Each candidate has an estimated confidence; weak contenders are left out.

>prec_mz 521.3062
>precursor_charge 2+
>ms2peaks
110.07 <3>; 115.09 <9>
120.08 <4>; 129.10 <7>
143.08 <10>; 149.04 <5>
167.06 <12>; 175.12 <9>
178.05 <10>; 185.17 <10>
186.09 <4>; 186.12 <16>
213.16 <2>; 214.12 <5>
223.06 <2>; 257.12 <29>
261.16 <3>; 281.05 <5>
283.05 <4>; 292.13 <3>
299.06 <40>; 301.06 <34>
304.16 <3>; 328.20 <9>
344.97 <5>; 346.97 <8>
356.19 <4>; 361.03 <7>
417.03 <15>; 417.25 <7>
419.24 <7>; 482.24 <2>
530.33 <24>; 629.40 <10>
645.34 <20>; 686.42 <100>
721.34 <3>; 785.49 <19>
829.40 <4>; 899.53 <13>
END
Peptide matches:
1. AANVGVIIER 99%
Molecular formula: C45H80N14O14
From protein: Dihydroneopterin aldolase (folB, P0AC16)
Species: Escherichia coli
Annotation:
ion	m/z
a2	115.09
b2	143.08
y1	175.12
int(VI-CO)	185.17
int(AN)	186.09
int(NV-CO)	186.12
int(VI)	213.16
int(NV)	214.12
b3	257.12
y2	304.16
a4	328.20
b4	356.19
y3	417.25
y4	530.33
y5	629.40
y6	686.42
y7	785.49
y8	899.53

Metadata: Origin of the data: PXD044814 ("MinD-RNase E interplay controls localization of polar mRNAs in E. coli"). Organism(s): Escherichia coli. Cleaved with trypsin. Spectra from Q Exactive Plus. Fragment m/z values are singly charged equivalents where a charge could be assigned, and as recorded otherwise.